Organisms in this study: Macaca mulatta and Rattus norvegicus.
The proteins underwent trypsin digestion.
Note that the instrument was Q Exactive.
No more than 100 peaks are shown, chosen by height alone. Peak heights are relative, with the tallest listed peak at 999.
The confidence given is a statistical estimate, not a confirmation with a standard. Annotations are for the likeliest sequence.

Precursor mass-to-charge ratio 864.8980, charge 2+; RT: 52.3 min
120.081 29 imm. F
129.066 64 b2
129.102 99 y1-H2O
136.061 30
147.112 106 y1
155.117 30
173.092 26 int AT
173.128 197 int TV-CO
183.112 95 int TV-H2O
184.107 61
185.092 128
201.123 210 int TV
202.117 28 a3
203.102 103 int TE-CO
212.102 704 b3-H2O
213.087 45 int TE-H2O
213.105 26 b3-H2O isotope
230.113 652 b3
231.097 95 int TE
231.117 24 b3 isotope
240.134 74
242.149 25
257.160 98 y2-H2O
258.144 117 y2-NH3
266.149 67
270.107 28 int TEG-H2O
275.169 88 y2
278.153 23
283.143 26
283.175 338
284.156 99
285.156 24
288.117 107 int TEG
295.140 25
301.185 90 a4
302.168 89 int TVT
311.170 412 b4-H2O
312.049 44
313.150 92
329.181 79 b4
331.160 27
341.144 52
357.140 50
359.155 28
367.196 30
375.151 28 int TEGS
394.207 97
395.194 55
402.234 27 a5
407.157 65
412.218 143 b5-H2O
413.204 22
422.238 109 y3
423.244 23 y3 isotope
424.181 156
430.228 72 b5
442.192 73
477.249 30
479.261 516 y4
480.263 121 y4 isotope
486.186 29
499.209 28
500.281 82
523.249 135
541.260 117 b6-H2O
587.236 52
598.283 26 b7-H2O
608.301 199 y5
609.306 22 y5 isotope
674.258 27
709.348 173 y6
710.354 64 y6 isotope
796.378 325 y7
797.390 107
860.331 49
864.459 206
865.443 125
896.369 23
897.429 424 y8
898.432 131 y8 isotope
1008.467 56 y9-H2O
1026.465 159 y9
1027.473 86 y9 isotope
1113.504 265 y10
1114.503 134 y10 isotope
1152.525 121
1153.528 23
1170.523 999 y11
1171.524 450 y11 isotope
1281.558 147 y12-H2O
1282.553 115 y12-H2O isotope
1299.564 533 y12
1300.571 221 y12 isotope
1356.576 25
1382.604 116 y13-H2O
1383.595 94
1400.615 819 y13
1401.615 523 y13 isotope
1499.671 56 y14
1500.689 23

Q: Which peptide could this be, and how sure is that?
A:
- GATVTEGSETSTEGFQK (confident)

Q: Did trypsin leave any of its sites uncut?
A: It has none.